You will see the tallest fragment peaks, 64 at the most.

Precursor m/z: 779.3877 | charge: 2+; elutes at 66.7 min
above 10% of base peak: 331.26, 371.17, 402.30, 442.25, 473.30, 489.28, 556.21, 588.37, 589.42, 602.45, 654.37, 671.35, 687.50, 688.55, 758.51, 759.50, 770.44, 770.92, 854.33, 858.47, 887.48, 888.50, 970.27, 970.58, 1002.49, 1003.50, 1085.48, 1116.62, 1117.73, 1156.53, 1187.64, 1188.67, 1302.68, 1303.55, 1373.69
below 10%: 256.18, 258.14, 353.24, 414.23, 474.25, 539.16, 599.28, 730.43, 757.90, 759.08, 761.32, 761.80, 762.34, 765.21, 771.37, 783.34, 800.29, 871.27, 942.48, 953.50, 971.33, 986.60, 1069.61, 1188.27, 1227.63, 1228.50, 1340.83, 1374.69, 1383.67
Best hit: LAADANDEAVDAALAK
Est. probability: 99%
Mods: none | Calculated monoisotopic mass: 1556.7682 Da | Error: -4.7 ppm | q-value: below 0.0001 | Protein's organism: Prymnesium parvum | Measured neutral mass: 1556.761 Da | Order not fixed by the main ion series: L1-A2, A15-K16
Identified fragments:
687.50,y7 or y14(2+)
588.37,y6
1116.62,y11
758.51,y8
1002.49,y10
887.48,y9
1187.64,y12
1302.68,y13
770.44,precursor-18(2+)
1117.73,y11 iso1
402.30,y4
1003.50,y10 iso1
671.35,b7
331.26,y3
473.30,y5
371.17,b4
442.25,b5
1085.48,b11
654.37,b7-17
556.21,b6
854.33,b9-17
589.42,y6 iso1
888.50,y9 iso1
1156.53,b12
970.58,b10
1373.69,y14
1303.55,y13 iso1
871.27,b9
353.24,b4-18
1227.63,b13
414.23,a5
800.29,b8
539.16,b6-17
1374.69,y14 iso1
953.50,b10-17
474.25,y5 iso1
942.48,a10
1340.83,b14
783.34,b8-17
1383.67,a15
1228.50,b13 iso1
256.18,b3

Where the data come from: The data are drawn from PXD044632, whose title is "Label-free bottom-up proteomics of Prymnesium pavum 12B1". The biological source of the sample is Prymnesium parvum. Experimental condition: strain: 12B1; material: lyophilized cell pellet; extract: tryptic peptides (urea/SDS lysate). Proteolysis: trypsin. For these measurements the instrument was Orbitrap Fusion and fragmentation was done by CID. MS2 resolution: low (0.5 m/z tolerance).